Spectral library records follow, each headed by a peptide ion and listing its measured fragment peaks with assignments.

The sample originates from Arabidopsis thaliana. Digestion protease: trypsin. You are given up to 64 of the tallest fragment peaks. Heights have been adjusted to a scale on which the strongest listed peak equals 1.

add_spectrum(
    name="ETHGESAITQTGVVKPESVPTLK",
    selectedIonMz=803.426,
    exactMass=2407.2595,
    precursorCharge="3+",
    mass=[147.112,175.118,181.096,199.107,200.138,228.149,230.113,260.196,294.179,306.117,324.128,327.202,350.143,361.242,368.156,395.189,413.198,425.175,440.285,458.294,499.800,536.208,541.296,554.219,569.255,588.765,595.280,597.771,623.241,644.392,676.269,689.351,694.277,712.285,726.724,754.880,792.446,797.419,807.361,825.373,870.488,894.536,908.408,926.422,928.028,984.537,985.549,998.590,1006.482,1021.060,1036.470,1046.510,1059.469,1078.532,1081.512,1097.651,1194.533,1212.548,1253.743,1293.603,1311.609,1332.674,1354.795,1410.683],
    relInt=[0.14,0.08,0.06,0.07,0.12,0.23,0.07,0.13,0.04,0.06,0.10,0.09,0.18,0.04,0.16,0.06,0.10,0.07,0.07,0.52,0.06,0.08,0.11,0.11,0.04,0.05,0.04,0.09,0.07,0.07,0.07,0.04,0.16,0.10,0.21,0.08,0.10,0.68,0.17,0.26,1.00,0.11,0.09,0.14,0.20,0.12,0.20,0.27,0.52,0.39,0.08,0.06,0.14,0.17,0.05,0.24,0.10,0.13,0.15,0.09,0.15,0.16,0.13,0.21],
    annotation=["y1","","internal-PT-H2O","internal-PT","","","internal-TQ","y2","","internal-HGE-H2O","internal-HGE","","b3-H2O","y3","b3","","b8(2+)","b4","y4-H2O","y4","y9(2+)","b5-H2O","","b5","b11-H2O(2+)","","","b12-H2O(2+)","b6-H2O","y6","","","b7-H2O","b7","y21(3+)","","y15(2+)","parent-H2O(3+)","b8-H2O","b8","y8","","b9-H2O","b9","y18(2+)","","","y9","","y20(2+)","b10-H2O","","","","","y10","b12-H2O","b12","y12","b13-H2O","b13","","y13","b14"]
)
P(correct): 0.99

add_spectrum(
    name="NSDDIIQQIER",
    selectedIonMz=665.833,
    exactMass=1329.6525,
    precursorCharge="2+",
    mass=[141.410,147.113,157.061,157.134,160.678,173.128,174.088,175.119,185.165,186.088,191.712,201.124,202.083,215.139,217.138,228.134,243.132,244.166,288.201,304.162,314.172,317.109,318.091,330.137,373.209,385.168,414.124,415.111,417.245,432.137,472.256,545.225,545.302,576.261,608.304,657.831,673.364,687.412,786.445,845.466,867.464,899.529,971.508,998.510,1014.558,1129.585,1226.607],
    relInt=[0.03,0.18,0.09,0.06,0.05,0.10,0.20,0.27,0.06,0.07,0.05,0.07,0.27,0.22,0.15,0.06,0.28,0.13,0.09,0.13,0.06,0.08,0.14,0.10,0.16,0.07,0.10,0.14,0.17,0.27,0.09,0.09,0.20,0.07,0.10,0.16,0.59,0.09,1.00,0.12,0.09,0.32,0.10,0.11,0.38,0.44,0.14],
    annotation=["","","","","","","a2","y1","","","","","b2","internal-IE-CO","","","internal-IE","","","y2","","b3","internal-SDD","","","","b4-H2O","b4-NH3","y3","b4","","b5","y4","","","","y5","","y6","","","y7","","","y8","y9",""]
)
P(correct): 0.99

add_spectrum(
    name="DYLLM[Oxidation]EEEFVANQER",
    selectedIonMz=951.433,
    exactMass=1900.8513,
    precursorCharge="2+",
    mass=[175.119,180.102,183.149,189.184,244.165,251.103,261.126,275.689,277.087,279.098,304.163,353.716,371.188,382.546,392.182,406.126,432.221,505.265,546.264,617.301,624.404,652.300,716.369,731.361,781.327,832.940,863.432,992.487,1103.482,1121.524,1232.566,1250.567,1333.610,1397.600,1446.675],
    relInt=[0.14,0.09,0.05,0.05,0.08,0.52,0.14,0.07,0.10,0.76,0.12,0.07,0.08,0.07,0.76,0.10,0.16,0.17,0.31,1.00,0.15,0.13,0.48,0.10,0.12,0.21,0.55,0.58,0.15,0.59,0.13,1.00,0.66,0.88,0.31],
    annotation=["y1","","","","","a2","internal-LM[Oxidation]","","internal-M[Oxidation]E","b2","y2","","","","b3","internal-M[Oxidation]EE","y3","b4","y4","y5","","b5","y6","","","","y7","y8","","y9","y10-H2O","y10","y11-CH4SO","y11",""]
)
P(correct): 0.99

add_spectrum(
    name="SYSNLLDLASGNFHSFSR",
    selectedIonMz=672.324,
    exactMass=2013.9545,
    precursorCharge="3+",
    mass=[160.074,175.118,178.085,183.112,199.180,201.123,202.081,223.107,228.133,229.117,251.101,262.149,270.143,291.169,300.154,315.165,319.164,320.123,338.133,342.200,383.226,389.144,407.153,409.217,413.237,434.162,435.147,452.174,456.246,476.222,496.249,502.225,511.226,519.738,530.222,537.264,543.285,548.233,555.257,565.260,603.291,611.799,615.304,633.307,660.808,669.311,716.848,725.853,780.373,782.393,874.419,882.933,894.419,934.417,951.437,1020.459,1021.449,1038.468,1092.486,1109.505,1222.588,1320.592,1337.616,1450.701],
    relInt=[0.07,0.04,0.11,0.03,0.04,0.19,0.30,1.00,0.05,0.17,0.25,0.06,0.05,0.04,0.06,0.18,0.04,0.07,0.05,0.17,0.07,0.04,0.05,0.08,0.04,0.08,0.04,0.04,0.03,0.08,0.32,0.04,0.05,0.27,0.04,0.04,0.03,0.04,0.29,0.10,0.05,0.21,0.04,0.31,0.07,0.31,0.08,0.31,0.15,0.09,0.04,0.10,0.12,0.03,0.40,0.04,0.07,0.85,0.06,0.67,0.23,0.04,0.41,0.12],
    annotation=["","y1","","","","internal-LD-CO","internal-SN","a2","internal-NL","internal-LD","b2","y2","","","internal-DLA","internal-SNL","","b3-H2O","b3","internal-LLD","","","","y3","internal-LDLA","b4-H2O","b4-NH3","b4","","y8(2+)","y4","","y9-NH3(2+)","y9(2+)","","a5","","b5-NH3","y10(2+)","b5","y11-NH3(2+)","y11(2+)","","y5","","y12(2+)","y13-H2O(2+)","y13(2+)","y6","y14(2+)","y16-NH3(2+)","y16(2+)","y7","y8-NH3","y8","y9-H2O","y9-NH3","y9","y10-NH3","y10","y11","y12-NH3","y12","y13"]
)
P(correct): 0.99

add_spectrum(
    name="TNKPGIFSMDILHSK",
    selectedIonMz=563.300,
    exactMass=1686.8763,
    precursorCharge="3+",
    mass=[142.831,143.118,147.113,155.081,159.092,169.096,173.129,175.119,178.729,185.165,189.086,199.070,199.180,201.123,216.098,217.082,218.152,226.120,233.164,234.144,237.124,243.110,251.150,268.166,276.943,283.176,292.180,310.174,353.191,371.204,396.263,435.236,440.281,484.292,504.249,524.730,542.616,548.317,554.234,597.372,611.352,648.695,649.028,663.340,670.361,673.362,677.304,699.324,710.403,712.401,723.303,734.814,736.912,810.417,835.059,843.435,864.485,930.472],
    relInt=[0.05,0.13,0.22,0.17,0.14,0.06,0.14,0.12,0.05,0.13,0.07,0.07,0.09,0.09,0.12,0.24,0.14,0.10,0.12,0.09,0.15,0.08,0.07,0.12,0.06,0.06,0.10,0.09,0.10,0.25,0.09,0.10,1.00,0.21,0.13,0.10,0.12,0.25,0.14,0.18,0.22,0.13,0.26,0.18,0.22,0.11,0.10,0.25,0.12,0.55,0.13,0.52,0.13,0.41,0.10,0.21,0.26,0.44],
    annotation=["","","y1","","","","","","","","","b2-NH3","","","b2","","","","","y2","","","","internal-PGI","","internal-KPG","","","y3-H2O","y3","internal-KPGI","","","y4","","","","","","y5","b6","","","","","","","","","y6","","","","","","y7","","y8"]
)
P(correct): 0.99